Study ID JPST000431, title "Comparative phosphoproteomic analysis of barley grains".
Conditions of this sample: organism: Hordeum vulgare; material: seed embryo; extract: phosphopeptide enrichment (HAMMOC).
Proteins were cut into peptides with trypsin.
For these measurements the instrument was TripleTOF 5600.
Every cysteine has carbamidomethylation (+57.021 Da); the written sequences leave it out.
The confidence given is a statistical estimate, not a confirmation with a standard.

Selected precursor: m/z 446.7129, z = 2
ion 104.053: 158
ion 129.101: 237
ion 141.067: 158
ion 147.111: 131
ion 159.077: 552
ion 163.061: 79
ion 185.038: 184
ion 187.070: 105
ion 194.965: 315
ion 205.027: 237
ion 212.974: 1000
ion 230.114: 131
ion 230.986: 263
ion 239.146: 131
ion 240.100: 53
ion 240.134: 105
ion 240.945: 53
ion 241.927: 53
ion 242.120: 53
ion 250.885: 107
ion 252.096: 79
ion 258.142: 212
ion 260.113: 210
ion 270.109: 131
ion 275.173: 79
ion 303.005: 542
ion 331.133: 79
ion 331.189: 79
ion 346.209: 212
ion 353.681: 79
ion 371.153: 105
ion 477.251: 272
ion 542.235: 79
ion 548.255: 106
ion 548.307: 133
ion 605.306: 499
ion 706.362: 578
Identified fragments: y1+ 147.111, y2+ 275.173, y3+ 346.209, y4+ 477.251, y6+ 605.306, y7+ 706.362, y7++ 353.681, b2+ 187.070, y1-H2O+ 129.101, y2-NH3+ 258.142, b3-H2O+ 270.109, a2+ 159.077, int(ATG) 230.114, M immonium 104.053
Best candidate: DATGAMAQK (confident)
Molecular formula: C35H61N11O14S
Theoretical neutral mass: 891.4120 Da
Precursor mass error: -0.9 ppm
Share of listed intensity explained: 45%
Bonds covered: 6 of 8
Order not fixed by the main ion series: D1-A2, G4-A5